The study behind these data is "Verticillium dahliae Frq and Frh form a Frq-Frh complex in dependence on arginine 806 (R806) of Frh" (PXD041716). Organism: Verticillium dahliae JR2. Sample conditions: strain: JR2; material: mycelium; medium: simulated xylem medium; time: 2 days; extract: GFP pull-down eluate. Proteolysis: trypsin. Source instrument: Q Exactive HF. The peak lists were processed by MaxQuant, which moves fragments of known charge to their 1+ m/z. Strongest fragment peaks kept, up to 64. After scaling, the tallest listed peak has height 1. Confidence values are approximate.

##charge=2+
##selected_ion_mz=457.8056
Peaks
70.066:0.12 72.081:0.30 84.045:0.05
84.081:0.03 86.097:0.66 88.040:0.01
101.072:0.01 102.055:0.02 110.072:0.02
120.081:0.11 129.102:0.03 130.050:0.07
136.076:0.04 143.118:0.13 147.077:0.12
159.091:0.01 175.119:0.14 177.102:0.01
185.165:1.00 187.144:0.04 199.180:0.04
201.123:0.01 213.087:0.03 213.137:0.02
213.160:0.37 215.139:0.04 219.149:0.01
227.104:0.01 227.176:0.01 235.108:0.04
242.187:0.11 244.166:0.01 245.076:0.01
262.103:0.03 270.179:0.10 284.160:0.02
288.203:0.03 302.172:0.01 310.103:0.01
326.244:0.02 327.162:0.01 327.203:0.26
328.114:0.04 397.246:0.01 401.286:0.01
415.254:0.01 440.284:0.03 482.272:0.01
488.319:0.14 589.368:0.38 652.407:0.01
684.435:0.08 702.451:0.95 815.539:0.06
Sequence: VILTSLIR [secure]
Mods: none
Intensity explained: 74%
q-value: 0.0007
From protein: Catechol 1,2-dioxygenase (BJF96_g2922, A0A2J8C9T7)
Location: 47-54
Interpreted peaks:
  72.08 Imm-V
  86.10 Imm-L/I
  175.12 y1
  185.17 a2
  187.14 internal LT-CO
  199.18 internal IL-CO
  201.12 internal SL
  213.16 b2
  215.14 internal LT
  227.18 internal IL
  284.16 internal LTS-H2O
  288.20 y2
  302.17 internal LTS
  326.24 b3
  401.29 y3
  415.25 internal ILTS
  488.32 y4
  589.37 y5
  684.44 y6-H2O
  702.45 y6
  815.54 y7